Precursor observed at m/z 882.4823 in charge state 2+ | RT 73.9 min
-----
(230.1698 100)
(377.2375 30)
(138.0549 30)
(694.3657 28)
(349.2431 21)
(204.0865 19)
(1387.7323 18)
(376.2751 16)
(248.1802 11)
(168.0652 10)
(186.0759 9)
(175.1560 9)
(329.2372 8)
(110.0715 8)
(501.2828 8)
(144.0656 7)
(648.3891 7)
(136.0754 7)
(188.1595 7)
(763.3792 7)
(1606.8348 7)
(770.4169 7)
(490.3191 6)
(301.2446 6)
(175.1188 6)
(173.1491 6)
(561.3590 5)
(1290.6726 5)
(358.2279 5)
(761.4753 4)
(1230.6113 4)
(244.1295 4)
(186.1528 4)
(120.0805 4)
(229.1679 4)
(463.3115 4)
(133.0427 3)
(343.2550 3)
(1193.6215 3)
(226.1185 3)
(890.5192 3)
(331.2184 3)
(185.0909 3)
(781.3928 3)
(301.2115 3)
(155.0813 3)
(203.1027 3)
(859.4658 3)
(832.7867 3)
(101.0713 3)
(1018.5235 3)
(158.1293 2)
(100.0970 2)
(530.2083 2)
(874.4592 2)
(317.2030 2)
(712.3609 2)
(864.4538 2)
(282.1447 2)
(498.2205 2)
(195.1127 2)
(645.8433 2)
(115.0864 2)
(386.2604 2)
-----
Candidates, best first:
1) (+229.16)-FPPSSEELSANK(+229.16) (0.99)
Mods: a TMT 6/10/11-plex tag on the N-terminus and a TMT 6/10/11-plex tag on K12; Molecular formula: C73[13C]8H128N16[15N]2O25; Error: -0.4 ppm; Matched intensity: 53%; Bonds covered: 9 of 11; Measured neutral mass: 1762.950 Da; Peptide ends: one end was not made by the enzyme; Order taken from the database: S4-E6
Interpreted peaks: 230.17 -> whole tag, 377.24 -> b1, 694.37 -> y11 2+, 349.24 -> a1, 1387.73 -> y11, 376.28 -> y1, 501.28 -> y7-H2O 2+, 648.39 -> y4, 490.32 -> y2, 561.36 -> y3, 1290.67 -> y10, 761.48 -> y5, 120.08 -> imm. F, 1193.62 -> y9, 890.52 -> y6, 530.21 -> internal PSSEE, 874.46 -> b6, 282.14 -> internal PPS, 498.22 -> internal PPSSE, 645.84 -> y10 2+

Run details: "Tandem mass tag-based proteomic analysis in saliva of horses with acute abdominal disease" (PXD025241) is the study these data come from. The biological source of the sample is Equus caballus. Experimental condition: material: saliva; mixed conditions: acute abdominal disease and healthy horses with pooled internal standard. Digested with trypsin. What were the spectra measured on? Q Exactive Plus.